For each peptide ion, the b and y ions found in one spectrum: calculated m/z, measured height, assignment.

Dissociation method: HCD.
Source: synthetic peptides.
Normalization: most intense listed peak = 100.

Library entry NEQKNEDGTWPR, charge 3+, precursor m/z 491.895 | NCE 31
{272.172, 100%} y2
{616.320, 89%} y5
{458.251, 82%} y3
{974.433, 42%} y8
{731.347, 37%} y6
{559.299, 23%} y4
{860.390, 22%} y7
{175.119, 21%} y1
{244.093, 19%} b2
{551.767, 19%} y9++
{229.629, 5%} y3++
{280.153, 4%} y4++
{372.151, 4%} b3
{615.797, 4%} y10++
{743.332, 4%} b6
{136.589, 3%} y2++
{858.359, 3%} b7
{1102.528, 3%} y9
{614.289, 2%} b5
{680.318, 2%} y11++

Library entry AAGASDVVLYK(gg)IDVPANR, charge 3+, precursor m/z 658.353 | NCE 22
{457.252, 100%} y4
{915.989, 98%} y16++
{671.347, 70%} y6
{784.431, 39%} y7
{143.081, 37%} b2
{595.314, 30%} b11++
{556.320, 27%} y5
{513.788, 24%} y8++
{651.856, 22%} b12++
{200.103, 20%} b3
{701.396, 19%} y11++
{271.140, 18%} b4
{808.444, 15%} y13++
{887.478, 12%} y15++
{1189.632, 12%} y9
{709.370, 11%} b13++
{572.267, 10%} b7
{947.483, 10%} b10
{750.930, 9%} y12++
{1026.569, 9%} y8
{229.130, 6%} y4++
{1302.716, 6%} y10
{175.119, 5%} y1
{758.904, 5%} b14++
{951.508, 5%} y17++
{358.172, 4%} b5
{473.199, 4%} b6
{136.074, 3%} immonium Y
{360.199, 2%} y3
{392.719, 2%} y7++
{1401.785, 2%} y11
{289.162, 1%} y2

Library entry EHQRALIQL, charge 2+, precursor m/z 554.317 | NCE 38
{735.390, 100%} b6
{848.474, 61%} b7
{368.198, 43%} b6++
{841.525, 42%} y7
{311.656, 35%} b5++
{267.109, 32%} b2
{622.306, 32%} b5
{132.102, 23%} y1
{551.268, 18%} b4
{260.160, 15%} y2
{424.741, 11%} b7++
{713.467, 11%} y6
{976.532, 11%} b8
{276.138, 9%} b4++
{395.167, 7%} b3
{488.770, 3%} b8++
{489.796, 3%} y8++

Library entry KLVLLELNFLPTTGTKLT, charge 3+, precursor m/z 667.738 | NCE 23
{818.462, 100%} y8
{409.735, 73%} y8++
{1070.661, 35%} b9
{535.834, 28%} b9++
{1183.745, 20%} b10
{923.592, 17%} b8
{620.361, 11%} y6
{592.376, 9%} b10++
{519.314, 7%} y5
{462.292, 6%} y4
{466.277, 6%} y9++
{721.409, 6%} y7
{120.066, 4%} y1
{696.465, 4%} b6
{941.574, 4%} b17++
{567.423, 3%} b5
{809.549, 3%} b7
{233.150, 2%} y2
{361.245, 2%} y3
{454.339, 2%} b4
{885.032, 2%} b16++
{931.546, 2%} y9
{341.255, 1%} b3
{1078.614, 1%} y10

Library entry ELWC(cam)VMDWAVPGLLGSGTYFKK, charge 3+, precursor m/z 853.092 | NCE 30
{1267.704, 100%} y12
{634.356, 55%} y12++
{887.462, 30%} y8
{1000.546, 15%} y9
{1170.652, 9%} y11
{243.134, 8%} b2
{683.890, 8%} y13++
{1366.773, 8%} y13
{830.441, 6%} y7
{935.482, 6%} y17++
{985.016, 6%} y18++
{147.113, 5%} y1
{934.380, 5%} b7
{1065.031, 5%} y19++
{1191.496, 5%} b9
{422.276, 4%} y3
{429.213, 4%} b3
{589.244, 4%} b4
{688.312, 4%} b5
{812.448, 4%} y15++
{1437.810, 4%} y14
{275.208, 2%} y2
{585.340, 2%} y4
{743.409, 2%} y6
{869.962, 2%} y16++
{1120.459, 2%} b8
{1158.071, 2%} y20++
{500.777, 1%} y9++
{819.353, 1%} b6